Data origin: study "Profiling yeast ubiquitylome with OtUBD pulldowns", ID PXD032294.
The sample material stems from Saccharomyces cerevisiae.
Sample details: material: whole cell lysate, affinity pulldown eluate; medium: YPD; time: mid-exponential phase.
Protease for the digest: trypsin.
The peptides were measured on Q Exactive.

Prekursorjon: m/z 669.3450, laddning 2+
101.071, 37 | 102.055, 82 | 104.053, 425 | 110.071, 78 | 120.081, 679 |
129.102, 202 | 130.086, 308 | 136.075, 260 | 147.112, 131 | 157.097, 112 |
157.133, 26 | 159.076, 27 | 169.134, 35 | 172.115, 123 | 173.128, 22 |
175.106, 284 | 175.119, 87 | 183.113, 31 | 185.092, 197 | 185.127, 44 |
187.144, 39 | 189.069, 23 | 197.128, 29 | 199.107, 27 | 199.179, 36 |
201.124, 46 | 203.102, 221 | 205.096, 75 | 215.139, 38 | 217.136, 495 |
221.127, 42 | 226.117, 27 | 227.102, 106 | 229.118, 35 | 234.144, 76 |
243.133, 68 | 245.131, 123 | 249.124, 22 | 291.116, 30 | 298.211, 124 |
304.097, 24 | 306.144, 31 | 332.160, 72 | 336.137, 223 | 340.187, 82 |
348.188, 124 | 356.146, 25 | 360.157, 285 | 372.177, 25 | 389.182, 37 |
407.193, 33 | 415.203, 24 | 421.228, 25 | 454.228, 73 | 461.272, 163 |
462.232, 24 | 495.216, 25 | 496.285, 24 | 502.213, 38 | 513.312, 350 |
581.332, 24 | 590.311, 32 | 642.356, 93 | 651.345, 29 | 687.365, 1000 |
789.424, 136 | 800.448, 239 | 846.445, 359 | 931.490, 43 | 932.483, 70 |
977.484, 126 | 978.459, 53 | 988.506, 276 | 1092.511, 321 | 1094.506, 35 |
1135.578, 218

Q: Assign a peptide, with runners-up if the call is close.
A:
1. TTFGMLPELNSK (confidence 0.99)

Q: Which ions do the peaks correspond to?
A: 687.365 y6, 120.081 immonium F, 217.136 int ML-CO, 104.053 immonium M, 130.086 y1-NH3, 175.106 a2, 988.506 y9, 800.448 y7, 336.137 int FGM, 203.102 b2, 1135.578 y10, 129.102 y1-H2O, 185.092 b2-H2O, 461.272 y4, 147.112 y1, 348.188 y3, 245.131 int ML, 227.102 int PE, 340.187 int LPE, 102.055 immonium E, 234.144 y2, 205.096 int FG, 454.228 int PELN, 332.160 b3-H2O, 243.133 int EL, 931.490 y8, 221.127 int TF-CO, 215.139 int EL-CO, 389.182 b4-H2O, 407.193 b4, 590.311 y5, 306.144 int TFG, 199.107 int PE-CO, 189.069 int GM, 249.124 int TF

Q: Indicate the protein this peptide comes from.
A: ER-derived vesicles protein ERV29 (ERV29, P53337), residues 185 to 196.